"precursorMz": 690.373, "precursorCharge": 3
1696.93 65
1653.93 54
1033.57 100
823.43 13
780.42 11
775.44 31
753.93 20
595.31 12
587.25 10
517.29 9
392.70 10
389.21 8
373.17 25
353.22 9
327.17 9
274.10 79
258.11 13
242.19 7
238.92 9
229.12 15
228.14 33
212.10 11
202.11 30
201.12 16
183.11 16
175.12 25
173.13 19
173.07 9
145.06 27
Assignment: SGEVFSSTLKPIGK(carb)SVSFR (prob. 0.35)
Measured neutral mass: 2068.097 Da
Identified fragments: b2 145.06, y1 175.12, internal EV-CO 201.12, internal EV 229.12, internal LK 242.19, b3 274.10, b4 373.17, y9++ 517.29, y5 595.31, y14++ 775.44, y7 823.43, y9 1033.57, y15 1696.93

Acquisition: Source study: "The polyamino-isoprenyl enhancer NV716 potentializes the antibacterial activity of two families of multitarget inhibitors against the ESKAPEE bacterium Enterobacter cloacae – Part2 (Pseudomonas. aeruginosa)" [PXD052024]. Organism of origin: Pseudomonas aeruginosa BWHPSA046. Conditions of this sample: strain: PAO1; material: total cell lysate; extract: streptavidin enrichment of desthiobiotin-clicked proteins. Proteins were proteolysed with trypsin. The spectra were recorded on Q Exactive Plus. Charge deconvolution was applied to those fragments whose charge was readable.